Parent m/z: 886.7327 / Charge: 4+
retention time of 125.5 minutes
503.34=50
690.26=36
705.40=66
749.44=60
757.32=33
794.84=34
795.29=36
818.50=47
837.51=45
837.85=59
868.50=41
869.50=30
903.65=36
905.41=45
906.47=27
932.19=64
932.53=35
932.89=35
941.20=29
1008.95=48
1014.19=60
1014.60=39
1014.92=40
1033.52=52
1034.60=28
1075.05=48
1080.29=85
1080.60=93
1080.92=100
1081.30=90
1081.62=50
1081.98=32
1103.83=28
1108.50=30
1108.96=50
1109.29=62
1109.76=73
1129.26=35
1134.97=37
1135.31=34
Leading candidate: [+304.2054]-SEIDNVK[+304.2054]K[+304.2054]QISNLQQSISDAEQR isolated at M+1 (0.50); else [+304.2054]-SEIDNVK[+304.2054]K[+304.2054]QISN[+0.9840]LQQSISDAEQR (0.15); else [+304.2054]-SEIDNVK[+304.2054]K[+304.2054]QISNLQ[+0.9840]QSISDAEQR (0.15)
Ion assignments for the first candidate: 705.40 y6, 749.44 b4, 1033.52 y9, 503.34 y4, 1075.05 y16^2, 818.50 y7, 905.41 y8, 1135.31 b12^2, 794.84 y14^2 or b13^3, 1034.60 y9 M+1, 906.47 y8 M+1

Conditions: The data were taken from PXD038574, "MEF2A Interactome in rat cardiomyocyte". Species of origin: Rattus norvegicus. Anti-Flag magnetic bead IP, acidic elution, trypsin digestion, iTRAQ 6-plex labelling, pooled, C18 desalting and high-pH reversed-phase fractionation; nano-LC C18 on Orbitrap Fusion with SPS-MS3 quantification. Recorded for this sample: strain: Sprague Dawley; material: primary neonatal cardiomyocytes; treatment: anti-Flag immunoprecipitation; medium: DMEM/F12 with 10% fetal bovine serum; mixed conditions: 3 Flag-MEF2A transfected and 3 non-transfected control IPs. The digest was prepared with trypsin. Acquisition: CID on Orbitrap Fusion. Fragment tolerance: 0.5 m/z.